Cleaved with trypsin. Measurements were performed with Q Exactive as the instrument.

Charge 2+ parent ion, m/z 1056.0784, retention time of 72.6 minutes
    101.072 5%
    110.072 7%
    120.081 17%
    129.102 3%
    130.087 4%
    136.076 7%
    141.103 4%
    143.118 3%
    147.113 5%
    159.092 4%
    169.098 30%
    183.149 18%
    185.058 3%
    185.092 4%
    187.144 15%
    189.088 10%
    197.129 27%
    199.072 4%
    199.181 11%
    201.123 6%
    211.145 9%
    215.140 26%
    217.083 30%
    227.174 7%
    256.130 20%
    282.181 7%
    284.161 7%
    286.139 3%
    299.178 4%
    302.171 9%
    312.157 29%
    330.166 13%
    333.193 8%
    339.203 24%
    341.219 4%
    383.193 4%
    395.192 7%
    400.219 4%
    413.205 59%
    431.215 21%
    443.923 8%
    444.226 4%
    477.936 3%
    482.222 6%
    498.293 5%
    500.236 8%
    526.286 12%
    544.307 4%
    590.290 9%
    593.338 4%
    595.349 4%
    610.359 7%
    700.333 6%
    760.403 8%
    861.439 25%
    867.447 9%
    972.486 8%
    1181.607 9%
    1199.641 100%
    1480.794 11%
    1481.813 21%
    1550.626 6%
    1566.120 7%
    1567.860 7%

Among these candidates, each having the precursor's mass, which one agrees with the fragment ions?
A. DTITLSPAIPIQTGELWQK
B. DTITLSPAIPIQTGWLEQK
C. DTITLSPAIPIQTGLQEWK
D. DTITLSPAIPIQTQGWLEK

Best fit: C
Matched fragment ions of the b and y series: 10 for A, 10 for B, 12 for C and 10 for D.

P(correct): 0.99
Assignments:
101.072: imm Q
129.102: y1-H2O
130.087: y1-NH3
141.103: internal-PA-CO
147.113: y1
159.092: imm W
169.098: internal-PA
183.149: internal-IP-CO
185.092: internal-SP
187.144: internal-TI-CO
189.088: a2
197.129: internal-TI-H2O
199.072: b2-H2O
201.123: internal-LS
211.145: internal-IP
215.140: internal-TI
217.083: b2
256.130: internal-SPA
282.181: internal-PAI
302.171: a3
312.157: b3-H2O
330.166: b3
333.193: y2
339.203: internal-PIQ
400.219: internal-IQTG
413.205: b4-H2O
431.215: b4
444.226: y3-H2O
526.286: b5-H2O
544.307: b5
590.290: y4
610.359: internal-PIQTGL
760.403: y6
861.439: y7
972.486: y8-NH3
1199.641: y10
1480.794: y13
1567.860: y14